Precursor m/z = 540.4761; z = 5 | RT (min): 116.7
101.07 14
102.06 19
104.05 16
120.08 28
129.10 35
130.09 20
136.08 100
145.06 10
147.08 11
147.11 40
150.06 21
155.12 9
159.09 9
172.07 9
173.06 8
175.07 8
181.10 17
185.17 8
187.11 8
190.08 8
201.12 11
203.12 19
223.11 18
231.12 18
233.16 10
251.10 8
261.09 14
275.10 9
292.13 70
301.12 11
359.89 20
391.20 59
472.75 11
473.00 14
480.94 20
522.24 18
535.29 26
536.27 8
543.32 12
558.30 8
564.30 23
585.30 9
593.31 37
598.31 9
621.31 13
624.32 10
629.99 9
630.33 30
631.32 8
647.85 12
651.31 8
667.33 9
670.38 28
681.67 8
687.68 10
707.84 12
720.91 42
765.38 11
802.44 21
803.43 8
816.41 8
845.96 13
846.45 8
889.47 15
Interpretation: YQVMVN(deam)GQSSYTFDHRIKPEAVK
Reliability: 65%
Other contenders: YQVMVNGQSSYTFDHRIKPEAVK at M+1 (confidence 25%); YQVMVNGQ(deam)SSYTFDHRIKPEAVK (confidence 10%)
Protein: Galectin-10 (CLC, Q05315) | Protein positions: 100-122
Annotation (best match): y1 (147.11), y5 (543.32), y9(3+) (359.89), y11(2+) (670.38), y12(2+) (720.91), y12(3+) (480.94), y13(2+) (802.44), y13(3+) (535.29), y14(2+) (845.96), y14(3+) (564.30), y15(2+) (889.47), y15(3+) (593.31), b2 (292.13), b3 (391.20), b4 (522.24), b5 (621.31), y1-H2O (129.10), y1-NH3 (130.09), b2-NH3 (275.10), internal-N(deam)G-CO (145.06), internal-SS-CO (147.08), internal-N(deam)G (173.06), internal-SS (175.07), internal-VM-CO (203.12), internal-SY-CO (223.11), internal-VM (231.12), internal-SY (251.10), internal-N(deam)GQ (301.12), immonium Q (101.07), immonium E (102.06), immonium M (104.05), immonium F (120.08), immonium Y (136.08)

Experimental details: The sample derives from Homo sapiens. Conditions of this sample: material: colorectal tissue, microdissected cells (FFPE); clinical group: normal mucosa. Protease for the digest: trypsin. Frag. method: HCD.